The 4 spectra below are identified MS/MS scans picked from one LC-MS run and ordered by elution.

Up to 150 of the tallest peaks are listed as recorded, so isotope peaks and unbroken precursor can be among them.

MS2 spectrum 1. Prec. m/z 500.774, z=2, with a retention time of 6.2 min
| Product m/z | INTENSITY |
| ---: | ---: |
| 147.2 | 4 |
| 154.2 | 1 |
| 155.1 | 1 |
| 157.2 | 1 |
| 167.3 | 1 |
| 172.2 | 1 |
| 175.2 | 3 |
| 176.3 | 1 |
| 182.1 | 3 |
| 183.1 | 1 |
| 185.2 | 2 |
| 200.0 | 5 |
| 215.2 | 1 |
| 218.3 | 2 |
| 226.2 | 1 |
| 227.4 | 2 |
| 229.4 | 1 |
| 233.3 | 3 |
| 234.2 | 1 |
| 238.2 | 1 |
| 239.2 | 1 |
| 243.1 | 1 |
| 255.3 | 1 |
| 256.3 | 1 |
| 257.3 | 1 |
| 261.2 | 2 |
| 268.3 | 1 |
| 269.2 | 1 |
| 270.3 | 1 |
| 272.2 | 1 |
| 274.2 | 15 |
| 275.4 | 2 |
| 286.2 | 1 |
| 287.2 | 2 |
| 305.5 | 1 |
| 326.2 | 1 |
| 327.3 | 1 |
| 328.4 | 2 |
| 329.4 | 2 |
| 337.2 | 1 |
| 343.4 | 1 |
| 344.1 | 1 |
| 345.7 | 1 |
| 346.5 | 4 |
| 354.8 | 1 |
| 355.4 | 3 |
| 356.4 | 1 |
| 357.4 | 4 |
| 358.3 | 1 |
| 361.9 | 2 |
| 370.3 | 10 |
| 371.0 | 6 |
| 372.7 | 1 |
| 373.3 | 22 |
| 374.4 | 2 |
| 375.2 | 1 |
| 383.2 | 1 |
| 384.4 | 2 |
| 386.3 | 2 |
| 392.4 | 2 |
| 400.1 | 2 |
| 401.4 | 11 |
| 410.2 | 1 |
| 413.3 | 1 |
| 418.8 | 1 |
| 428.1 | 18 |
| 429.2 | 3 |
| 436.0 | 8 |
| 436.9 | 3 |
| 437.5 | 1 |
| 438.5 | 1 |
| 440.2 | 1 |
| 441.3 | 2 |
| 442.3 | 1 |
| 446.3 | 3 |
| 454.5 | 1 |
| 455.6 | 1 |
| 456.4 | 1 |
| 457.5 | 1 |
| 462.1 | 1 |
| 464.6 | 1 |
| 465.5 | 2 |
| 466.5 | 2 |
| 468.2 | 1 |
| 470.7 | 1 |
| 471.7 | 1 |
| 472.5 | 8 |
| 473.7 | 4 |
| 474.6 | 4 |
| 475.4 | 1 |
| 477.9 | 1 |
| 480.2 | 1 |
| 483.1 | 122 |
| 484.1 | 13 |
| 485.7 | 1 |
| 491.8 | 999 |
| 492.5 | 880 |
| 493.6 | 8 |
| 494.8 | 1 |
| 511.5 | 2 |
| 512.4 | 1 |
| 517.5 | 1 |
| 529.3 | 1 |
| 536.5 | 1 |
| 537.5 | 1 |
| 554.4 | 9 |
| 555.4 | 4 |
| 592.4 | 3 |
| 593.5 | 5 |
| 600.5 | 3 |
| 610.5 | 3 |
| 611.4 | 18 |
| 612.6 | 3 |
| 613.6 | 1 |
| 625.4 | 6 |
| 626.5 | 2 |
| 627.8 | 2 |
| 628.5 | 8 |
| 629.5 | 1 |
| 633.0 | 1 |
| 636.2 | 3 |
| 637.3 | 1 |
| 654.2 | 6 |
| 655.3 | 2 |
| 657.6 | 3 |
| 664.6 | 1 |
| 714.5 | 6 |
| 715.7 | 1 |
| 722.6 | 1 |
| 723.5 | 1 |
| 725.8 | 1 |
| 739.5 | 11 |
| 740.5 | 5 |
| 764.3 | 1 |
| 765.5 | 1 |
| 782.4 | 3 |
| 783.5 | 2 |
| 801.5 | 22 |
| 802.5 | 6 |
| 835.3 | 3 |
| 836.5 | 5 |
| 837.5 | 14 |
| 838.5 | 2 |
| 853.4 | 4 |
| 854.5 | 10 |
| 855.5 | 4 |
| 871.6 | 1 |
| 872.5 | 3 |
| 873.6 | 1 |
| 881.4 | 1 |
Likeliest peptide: QASGGKVPEK, 90%
Assignments:
373.3 y3
374.4 y3 13C
491.8 precursor-H2O^2+
801.5 y8
802.5 y8 13C

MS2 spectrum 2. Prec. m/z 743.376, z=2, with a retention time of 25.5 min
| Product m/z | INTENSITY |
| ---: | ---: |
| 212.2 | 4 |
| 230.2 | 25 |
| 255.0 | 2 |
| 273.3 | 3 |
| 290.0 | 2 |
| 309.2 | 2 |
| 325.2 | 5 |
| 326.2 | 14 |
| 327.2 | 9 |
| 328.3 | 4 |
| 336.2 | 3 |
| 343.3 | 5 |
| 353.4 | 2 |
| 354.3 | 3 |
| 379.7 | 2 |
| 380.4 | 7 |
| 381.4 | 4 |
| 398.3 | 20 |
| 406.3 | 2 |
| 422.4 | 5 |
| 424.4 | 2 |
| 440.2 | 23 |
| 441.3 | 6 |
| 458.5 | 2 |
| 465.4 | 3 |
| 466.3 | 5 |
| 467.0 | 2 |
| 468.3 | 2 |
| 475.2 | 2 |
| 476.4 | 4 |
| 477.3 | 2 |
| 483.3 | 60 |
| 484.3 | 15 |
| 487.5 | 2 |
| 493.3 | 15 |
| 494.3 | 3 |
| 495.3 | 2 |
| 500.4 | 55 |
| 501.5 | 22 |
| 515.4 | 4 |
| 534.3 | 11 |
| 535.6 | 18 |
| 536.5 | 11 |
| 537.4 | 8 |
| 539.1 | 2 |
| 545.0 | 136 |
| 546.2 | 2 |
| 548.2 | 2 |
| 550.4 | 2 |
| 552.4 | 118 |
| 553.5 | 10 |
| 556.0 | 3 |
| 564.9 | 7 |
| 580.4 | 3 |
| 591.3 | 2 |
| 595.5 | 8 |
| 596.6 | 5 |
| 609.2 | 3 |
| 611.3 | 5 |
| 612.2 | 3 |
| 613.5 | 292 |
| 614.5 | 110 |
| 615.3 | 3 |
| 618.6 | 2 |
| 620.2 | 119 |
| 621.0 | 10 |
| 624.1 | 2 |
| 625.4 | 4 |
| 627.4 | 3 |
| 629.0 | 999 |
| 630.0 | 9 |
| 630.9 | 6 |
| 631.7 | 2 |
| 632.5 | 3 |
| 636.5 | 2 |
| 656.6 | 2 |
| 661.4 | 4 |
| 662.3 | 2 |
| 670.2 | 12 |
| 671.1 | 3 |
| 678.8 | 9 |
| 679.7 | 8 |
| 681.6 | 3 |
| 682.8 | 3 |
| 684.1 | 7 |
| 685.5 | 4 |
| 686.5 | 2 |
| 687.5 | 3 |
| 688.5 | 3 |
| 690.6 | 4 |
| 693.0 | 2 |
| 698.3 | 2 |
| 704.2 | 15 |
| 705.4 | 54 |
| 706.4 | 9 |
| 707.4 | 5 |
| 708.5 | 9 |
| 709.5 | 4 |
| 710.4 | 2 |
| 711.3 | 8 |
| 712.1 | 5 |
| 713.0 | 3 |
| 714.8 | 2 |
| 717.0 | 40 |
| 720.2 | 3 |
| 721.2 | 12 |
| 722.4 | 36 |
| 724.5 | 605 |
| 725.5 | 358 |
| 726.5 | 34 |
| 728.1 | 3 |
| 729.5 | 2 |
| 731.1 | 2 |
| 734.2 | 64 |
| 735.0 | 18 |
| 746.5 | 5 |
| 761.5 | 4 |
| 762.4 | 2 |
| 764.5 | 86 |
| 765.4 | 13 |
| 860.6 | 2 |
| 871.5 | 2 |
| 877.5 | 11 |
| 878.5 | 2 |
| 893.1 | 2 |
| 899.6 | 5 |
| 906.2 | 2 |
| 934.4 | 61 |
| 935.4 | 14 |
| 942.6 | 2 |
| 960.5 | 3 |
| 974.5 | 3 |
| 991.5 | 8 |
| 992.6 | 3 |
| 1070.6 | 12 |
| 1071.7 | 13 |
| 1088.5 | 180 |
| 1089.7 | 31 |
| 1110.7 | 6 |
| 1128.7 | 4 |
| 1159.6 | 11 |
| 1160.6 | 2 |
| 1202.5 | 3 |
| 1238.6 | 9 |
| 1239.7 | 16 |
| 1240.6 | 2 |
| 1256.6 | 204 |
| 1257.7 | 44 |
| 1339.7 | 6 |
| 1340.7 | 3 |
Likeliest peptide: TQPAPNLPDGPNHK, 99%
Assignments:
230.2 b2
545.0 y10^2+
552.4 y5
553.5 y5 13C
629.0 y12^2+
705.4 b7-NH3
706.4 b7-NH3 13C
722.4 b7
764.5 y7
765.4 y7 13C
934.4 b9
935.4 b9 13C
1088.5 y10 or b11
1256.6 y12
1257.7 y12 13C

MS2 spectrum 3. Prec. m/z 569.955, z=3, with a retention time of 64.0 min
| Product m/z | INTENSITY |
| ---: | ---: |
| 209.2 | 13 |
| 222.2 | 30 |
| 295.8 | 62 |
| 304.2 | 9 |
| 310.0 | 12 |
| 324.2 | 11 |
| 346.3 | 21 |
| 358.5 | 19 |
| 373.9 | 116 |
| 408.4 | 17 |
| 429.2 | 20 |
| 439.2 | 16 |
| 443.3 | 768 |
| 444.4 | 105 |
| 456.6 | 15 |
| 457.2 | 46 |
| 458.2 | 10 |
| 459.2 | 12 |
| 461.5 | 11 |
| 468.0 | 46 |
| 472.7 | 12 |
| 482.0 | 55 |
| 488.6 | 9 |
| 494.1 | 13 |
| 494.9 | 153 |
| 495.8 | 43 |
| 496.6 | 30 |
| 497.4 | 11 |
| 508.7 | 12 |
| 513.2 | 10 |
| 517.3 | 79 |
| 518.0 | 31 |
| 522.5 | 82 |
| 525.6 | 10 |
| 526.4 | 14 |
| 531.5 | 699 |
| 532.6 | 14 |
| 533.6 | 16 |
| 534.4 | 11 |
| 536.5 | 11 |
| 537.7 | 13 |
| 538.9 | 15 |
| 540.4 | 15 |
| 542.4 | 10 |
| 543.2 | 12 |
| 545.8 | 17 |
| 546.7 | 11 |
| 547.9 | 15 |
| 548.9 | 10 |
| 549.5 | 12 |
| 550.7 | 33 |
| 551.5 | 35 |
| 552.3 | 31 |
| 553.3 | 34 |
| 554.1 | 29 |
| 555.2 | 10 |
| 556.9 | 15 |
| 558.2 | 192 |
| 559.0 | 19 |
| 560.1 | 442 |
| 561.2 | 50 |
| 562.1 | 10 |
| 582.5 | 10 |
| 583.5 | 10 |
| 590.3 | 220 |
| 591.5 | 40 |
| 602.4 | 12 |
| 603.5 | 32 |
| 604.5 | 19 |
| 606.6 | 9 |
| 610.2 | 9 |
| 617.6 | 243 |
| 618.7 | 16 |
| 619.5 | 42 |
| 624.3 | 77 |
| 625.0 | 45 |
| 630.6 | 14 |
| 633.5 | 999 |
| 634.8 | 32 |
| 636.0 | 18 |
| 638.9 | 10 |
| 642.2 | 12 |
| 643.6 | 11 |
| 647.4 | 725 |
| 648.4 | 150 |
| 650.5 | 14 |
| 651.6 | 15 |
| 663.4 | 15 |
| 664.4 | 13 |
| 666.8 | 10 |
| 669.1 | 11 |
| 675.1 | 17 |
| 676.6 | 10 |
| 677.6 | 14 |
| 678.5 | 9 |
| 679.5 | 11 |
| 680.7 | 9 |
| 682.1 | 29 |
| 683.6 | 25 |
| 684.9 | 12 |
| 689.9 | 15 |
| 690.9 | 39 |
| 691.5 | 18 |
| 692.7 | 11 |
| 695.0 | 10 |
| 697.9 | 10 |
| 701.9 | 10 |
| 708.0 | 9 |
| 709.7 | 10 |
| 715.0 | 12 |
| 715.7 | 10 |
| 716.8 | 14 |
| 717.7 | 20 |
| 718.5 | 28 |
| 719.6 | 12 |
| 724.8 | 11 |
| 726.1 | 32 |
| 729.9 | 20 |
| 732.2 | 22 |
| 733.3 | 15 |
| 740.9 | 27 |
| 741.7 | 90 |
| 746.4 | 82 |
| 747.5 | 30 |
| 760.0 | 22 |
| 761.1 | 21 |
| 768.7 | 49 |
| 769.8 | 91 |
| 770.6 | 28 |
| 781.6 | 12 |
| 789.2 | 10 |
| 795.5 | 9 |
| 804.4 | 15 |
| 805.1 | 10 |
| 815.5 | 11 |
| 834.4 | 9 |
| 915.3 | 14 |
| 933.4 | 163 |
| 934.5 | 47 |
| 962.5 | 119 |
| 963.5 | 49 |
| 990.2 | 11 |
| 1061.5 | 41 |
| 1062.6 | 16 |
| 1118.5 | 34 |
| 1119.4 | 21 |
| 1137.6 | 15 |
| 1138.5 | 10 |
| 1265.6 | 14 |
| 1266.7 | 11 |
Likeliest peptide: KEPTFDPFVGFPNGR, 99%
Assignments:
222.2 y4^2+
295.8 y5^2+
346.3 y3
373.9 y7^2+
443.3 y4
444.4 y4 13C
482.0 b8^2+
522.5 b9-H2O^2+
531.5 b9^2+
553.3 y10^2+
560.1 b10^2+
590.3 y5
591.5 y5 13C
603.5 b5
624.3 b11-H2O^2+
633.5 b11^2+
647.4 y6
648.4 y6 13C
682.1 b12^2+
718.5 b6
719.6 b6 13C
726.1 y13^2+
729.9 b13-H2O^2+
746.4 y7
747.5 y7 13C
962.5 b8
963.5 b8 13C
1061.5 b9
1062.6 b9 13C
1118.5 b10
1119.4 b10 13C

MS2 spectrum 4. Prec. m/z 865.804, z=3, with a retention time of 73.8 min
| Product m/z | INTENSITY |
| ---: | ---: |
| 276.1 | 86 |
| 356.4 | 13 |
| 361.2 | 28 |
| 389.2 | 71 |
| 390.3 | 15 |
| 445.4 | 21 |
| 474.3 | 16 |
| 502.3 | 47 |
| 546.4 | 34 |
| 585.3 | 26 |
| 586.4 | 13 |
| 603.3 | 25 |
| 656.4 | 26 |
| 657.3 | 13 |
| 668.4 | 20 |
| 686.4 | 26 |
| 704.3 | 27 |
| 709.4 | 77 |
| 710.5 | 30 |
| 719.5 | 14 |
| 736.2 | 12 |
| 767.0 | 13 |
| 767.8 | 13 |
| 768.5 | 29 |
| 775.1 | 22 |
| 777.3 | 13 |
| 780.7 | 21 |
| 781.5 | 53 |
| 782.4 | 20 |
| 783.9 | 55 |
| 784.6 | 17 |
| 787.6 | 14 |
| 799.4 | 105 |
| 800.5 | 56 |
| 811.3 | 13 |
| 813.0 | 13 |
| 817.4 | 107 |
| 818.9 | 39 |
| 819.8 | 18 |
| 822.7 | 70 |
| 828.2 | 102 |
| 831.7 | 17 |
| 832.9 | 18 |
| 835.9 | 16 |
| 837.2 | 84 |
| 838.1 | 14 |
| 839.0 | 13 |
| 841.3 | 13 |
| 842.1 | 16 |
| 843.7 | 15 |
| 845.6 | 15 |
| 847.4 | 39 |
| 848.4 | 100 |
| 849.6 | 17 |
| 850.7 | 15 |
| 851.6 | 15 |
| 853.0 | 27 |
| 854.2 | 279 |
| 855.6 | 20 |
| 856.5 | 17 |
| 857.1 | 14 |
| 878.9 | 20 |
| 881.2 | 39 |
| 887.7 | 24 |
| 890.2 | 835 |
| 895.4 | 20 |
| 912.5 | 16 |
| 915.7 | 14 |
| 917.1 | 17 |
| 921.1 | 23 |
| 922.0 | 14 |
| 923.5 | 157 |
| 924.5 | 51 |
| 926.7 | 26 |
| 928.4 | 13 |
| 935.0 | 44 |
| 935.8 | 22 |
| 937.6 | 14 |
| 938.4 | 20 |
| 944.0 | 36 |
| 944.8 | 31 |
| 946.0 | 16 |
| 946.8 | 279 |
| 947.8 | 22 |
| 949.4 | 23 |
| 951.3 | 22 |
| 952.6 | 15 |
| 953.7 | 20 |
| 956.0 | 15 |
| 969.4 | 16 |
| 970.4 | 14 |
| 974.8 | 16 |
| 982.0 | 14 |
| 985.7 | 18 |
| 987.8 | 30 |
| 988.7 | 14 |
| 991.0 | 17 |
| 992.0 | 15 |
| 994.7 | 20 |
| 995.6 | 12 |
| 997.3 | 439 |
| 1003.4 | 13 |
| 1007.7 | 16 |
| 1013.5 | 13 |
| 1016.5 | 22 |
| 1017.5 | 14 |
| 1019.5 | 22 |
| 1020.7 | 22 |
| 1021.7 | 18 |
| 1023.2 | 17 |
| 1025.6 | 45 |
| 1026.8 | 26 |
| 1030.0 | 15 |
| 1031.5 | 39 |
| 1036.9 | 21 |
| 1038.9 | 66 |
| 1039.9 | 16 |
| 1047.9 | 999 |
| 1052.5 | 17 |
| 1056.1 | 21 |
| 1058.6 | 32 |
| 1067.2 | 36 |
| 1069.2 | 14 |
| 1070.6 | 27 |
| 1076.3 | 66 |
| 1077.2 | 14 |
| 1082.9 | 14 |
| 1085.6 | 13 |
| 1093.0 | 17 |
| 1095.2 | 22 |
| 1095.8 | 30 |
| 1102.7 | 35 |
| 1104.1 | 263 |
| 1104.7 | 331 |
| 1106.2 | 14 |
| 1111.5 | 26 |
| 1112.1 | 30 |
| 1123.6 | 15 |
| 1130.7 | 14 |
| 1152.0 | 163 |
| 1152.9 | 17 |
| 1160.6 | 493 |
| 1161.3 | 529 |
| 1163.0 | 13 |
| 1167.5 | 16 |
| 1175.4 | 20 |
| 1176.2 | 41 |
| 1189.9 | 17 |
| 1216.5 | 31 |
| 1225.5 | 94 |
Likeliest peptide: FQLLTTIPDEGEKSLTLYTAQVK, 99%
Assignments:
276.1 b2
361.2 a3
389.2 b3
390.3 b3 13C
445.4 y4
502.3 b4
546.4 y5
603.3 b5
709.4 y6
710.5 y6 13C
783.9 y14^2+
799.4 b7-H2O
817.4 b7
828.2 b15-H2O^2+
837.2 b15^2+
890.2 y16^2+
923.5 y8
924.5 y8 13C
944.0 b17^2+
946.8 y17^2+
997.3 y18^2+
1025.6 b18^2+
1047.9 y19^2+
1104.1 y20^2+
1152.0 y21-H2O^2+ or y21-NH3^2+
1160.6 y21^2+
1225.5 b22^2+

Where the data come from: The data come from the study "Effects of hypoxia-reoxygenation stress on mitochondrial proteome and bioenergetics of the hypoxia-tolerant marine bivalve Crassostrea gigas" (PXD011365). Organism(s): Magallana gigas. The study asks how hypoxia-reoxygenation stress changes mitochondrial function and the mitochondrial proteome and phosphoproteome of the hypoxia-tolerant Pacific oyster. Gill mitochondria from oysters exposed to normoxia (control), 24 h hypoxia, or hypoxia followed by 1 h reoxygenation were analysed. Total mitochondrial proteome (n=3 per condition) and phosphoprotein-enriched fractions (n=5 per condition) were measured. Conditions of this sample: material: gill mitochondria. The peptides come from proteins digested with trypsin. These are CID spectra. Fragment m/z values are accurate only to about 0.5.